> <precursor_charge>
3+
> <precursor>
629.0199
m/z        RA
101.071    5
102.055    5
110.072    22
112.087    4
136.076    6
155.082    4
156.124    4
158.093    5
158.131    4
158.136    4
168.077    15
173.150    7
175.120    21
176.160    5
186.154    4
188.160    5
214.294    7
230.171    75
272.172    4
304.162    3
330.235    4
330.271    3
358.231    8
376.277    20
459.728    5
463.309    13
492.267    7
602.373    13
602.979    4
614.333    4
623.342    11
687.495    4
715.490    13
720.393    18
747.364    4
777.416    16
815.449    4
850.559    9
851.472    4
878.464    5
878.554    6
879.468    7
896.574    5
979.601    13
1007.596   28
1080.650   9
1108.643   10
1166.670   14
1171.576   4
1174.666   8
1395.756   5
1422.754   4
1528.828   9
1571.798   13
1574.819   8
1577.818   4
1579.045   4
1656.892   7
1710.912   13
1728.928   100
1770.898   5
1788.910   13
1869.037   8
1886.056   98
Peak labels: {"101.071": "immonium Q", "102.055": "immonium E", "136.076": "immonium Y", "230.171": "intact tag", "330.235": "a_1", "358.231": "b_1", "376.277": "y_1", "463.309": "y_2", "623.342": "y_3", "687.495": "a_2", "715.490": "b_2", "720.393": "y_4", "777.416": "y_5", "850.559": "a_3", "878.464": "y_6", "878.554": "b_3", "979.601": "a_4", "1007.596": "b_4", "1080.650": "a_5", "1108.643": "b_5", "1422.754": "b_8"}
Suggested sequence: [TMT6plex]-QK[TMT6plex]YETGPC[Carbamidomethyl]SK[TMT6plex]
Assignment confidence: 99%
Could also be: none
Elemental formula: C74[13C]12H140N17[15N]3O24S; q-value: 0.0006; Neutral mass: 1884.038 Da; Order not shown by the fragments: none

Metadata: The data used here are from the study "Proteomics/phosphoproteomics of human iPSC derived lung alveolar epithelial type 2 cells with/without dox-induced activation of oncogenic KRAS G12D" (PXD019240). Species of origin: Homo sapiens. Protein cleavage by trypsin. Instrument: Q Exactive HF-X. The software merged each recognised isotope cluster into one peak at charge 1.